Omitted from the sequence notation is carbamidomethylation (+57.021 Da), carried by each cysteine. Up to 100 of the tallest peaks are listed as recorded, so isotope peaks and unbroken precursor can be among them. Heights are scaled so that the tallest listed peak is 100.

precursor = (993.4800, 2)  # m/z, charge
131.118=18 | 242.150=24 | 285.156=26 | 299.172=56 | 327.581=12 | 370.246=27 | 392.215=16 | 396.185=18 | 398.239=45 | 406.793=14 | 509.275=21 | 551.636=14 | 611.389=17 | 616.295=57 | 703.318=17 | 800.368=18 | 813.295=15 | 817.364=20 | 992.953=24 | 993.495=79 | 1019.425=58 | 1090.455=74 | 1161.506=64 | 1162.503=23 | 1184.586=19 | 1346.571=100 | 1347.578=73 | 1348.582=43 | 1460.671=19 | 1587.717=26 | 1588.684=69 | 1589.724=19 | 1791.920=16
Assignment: LQGVGALGQAASDNSGPEDAK isolated at M+1, very likely
Modifications: none | Formula: C81H133N25O33
Annotated peaks:
y14	1346.57
y11	1090.46
y14 M+1	1347.58
y12	1161.51
y10	1019.43
y6	616.30
b3	299.17
b4	398.24
y14 M+2	1348.58
a4	370.25
y17	1587.72
internal QGV	285.16
b2	242.15
y12 M+1	1162.50
b6-NH3	509.28
y8	817.36
y7	703.32

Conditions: The analysed material came from Homo sapiens. Digestion protease: trypsin. Fragmentation was done with HCD.